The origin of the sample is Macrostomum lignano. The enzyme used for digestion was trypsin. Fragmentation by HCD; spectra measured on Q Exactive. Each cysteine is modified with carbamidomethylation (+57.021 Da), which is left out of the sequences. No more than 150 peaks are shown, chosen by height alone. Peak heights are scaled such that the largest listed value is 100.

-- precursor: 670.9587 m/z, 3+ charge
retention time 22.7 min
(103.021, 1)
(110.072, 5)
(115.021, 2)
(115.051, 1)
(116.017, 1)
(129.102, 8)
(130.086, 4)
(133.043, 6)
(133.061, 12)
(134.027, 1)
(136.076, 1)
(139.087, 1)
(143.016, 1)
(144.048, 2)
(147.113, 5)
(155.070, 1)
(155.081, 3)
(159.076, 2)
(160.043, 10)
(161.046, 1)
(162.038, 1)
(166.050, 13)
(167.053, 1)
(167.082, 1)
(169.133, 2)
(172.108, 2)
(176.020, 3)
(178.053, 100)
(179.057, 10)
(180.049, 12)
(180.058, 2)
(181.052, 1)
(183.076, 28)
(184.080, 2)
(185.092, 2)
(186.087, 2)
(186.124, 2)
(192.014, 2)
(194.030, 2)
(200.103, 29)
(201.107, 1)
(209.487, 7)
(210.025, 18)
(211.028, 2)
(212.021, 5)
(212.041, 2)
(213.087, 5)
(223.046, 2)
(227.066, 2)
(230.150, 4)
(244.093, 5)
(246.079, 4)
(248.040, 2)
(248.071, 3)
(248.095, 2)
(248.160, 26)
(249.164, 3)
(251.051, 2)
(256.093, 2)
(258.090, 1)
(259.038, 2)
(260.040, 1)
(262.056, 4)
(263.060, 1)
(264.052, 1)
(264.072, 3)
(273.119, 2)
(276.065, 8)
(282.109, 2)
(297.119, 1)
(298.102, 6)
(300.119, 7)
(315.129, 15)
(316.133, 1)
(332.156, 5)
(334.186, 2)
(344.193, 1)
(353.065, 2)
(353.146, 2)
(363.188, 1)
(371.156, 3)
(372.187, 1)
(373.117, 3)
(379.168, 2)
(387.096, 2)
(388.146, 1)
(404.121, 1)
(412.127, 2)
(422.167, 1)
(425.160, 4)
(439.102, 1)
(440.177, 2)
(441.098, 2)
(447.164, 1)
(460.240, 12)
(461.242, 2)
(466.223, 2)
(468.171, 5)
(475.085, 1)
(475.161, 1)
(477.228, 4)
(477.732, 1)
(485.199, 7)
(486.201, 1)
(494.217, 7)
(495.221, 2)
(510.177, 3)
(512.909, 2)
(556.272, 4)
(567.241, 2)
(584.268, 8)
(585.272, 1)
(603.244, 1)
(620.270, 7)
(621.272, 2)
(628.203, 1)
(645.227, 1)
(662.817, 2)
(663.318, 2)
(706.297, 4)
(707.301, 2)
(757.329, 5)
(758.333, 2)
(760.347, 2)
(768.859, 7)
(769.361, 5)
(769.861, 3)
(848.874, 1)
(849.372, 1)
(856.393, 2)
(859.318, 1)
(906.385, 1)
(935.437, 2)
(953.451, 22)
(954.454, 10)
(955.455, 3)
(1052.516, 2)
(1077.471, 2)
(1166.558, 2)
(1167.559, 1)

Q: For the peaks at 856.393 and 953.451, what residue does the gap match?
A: They sit 97.058 apart, and that matches proline (P) (residue mass 97.053).

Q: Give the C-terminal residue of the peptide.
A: The residue is lysine (K).

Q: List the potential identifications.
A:
  AQDCPDSANVPVHCPDTK [99%]

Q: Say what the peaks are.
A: [(200.103, "b_2+"), (183.076, "b_2-NH3+"), (248.160, "y_2+"), (953.451, "y_8+"), (315.129, "b_3+"), (460.240, "y_4+"), (954.454, "y_8+ iso1"), (129.102, "y_1-H2O+"), (584.268, "int(PDSANV)"), (768.859, "y_14++"), (485.199, "int(PDSAN)"), (620.270, "y_5+"), (494.217, "int(PVHC)"), (300.119, "int(PDS)"), (133.043, "imm. C(cam)"), (298.102, "b_3-NH3+"), (147.113, "y_1+"), (769.361, "y_14++ iso1"), (757.329, "y_6+"), (110.072, "imm. H"), (706.297, "int(PVHCPD)"), (477.228, "y_8++"), (230.150, "y_2-H2O+"), (130.086, "y_1-NH3+"), (373.117, "int(DCP)"), (955.455, "y_8+ iso2"), (371.156, "int(PDSA)"), (249.164, "y_2+ iso1"), (510.177, "int(HCPD)"), (769.861, "y_14++ iso2"), (172.108, "a_2+"), (334.186, "int(PVH)"), (282.109, "int(PDS-H2O)"), (621.272, "y_5+ iso1"), (461.242, "y_4+ iso1"), (273.119, "int(SAN)"), (758.333, "y_6+ iso1"), (856.393, "y_7+"), (663.318, "y_12++ iso1"), (379.168, "y_6++"), (184.080, "b_2-NH3+ iso1"), (707.301, "int(PVHCPD) iso1"), (662.817, "y_12++"), (935.437, "y_8-H2O+"), (1052.516, "y_9+"), (495.221, "int(PVHC) iso1"), (1166.558, "y_10+"), (760.347, "y_14-NH3++"), (447.164, "a_4+"), (585.272, "int(PDSANV) iso1"), (316.133, "b_3+ iso1"), (906.385, "y_16++"), (486.201, "int(PDSAN) iso1"), (404.121, "int(QDC)"), (1167.559, "y_10+ iso1"), (475.161, "b_4+"), (849.372, "y_15++ iso1"), (372.187, "int(SANV)"), (848.874, "y_15++"), (201.107, "b_2+ iso1"), (363.188, "y_3+"), (477.732, "y_8++ iso1"), (603.244, "y_5-NH3+"), (388.146, "int(DSAN)"), (297.119, "b_3-H2O+")]

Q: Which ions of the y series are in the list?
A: y1, y2, y3, y4, y5, y6, y7, y8, y9, y10, y12, y14, y15 and y16.

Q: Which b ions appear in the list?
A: b2, b3 and b4.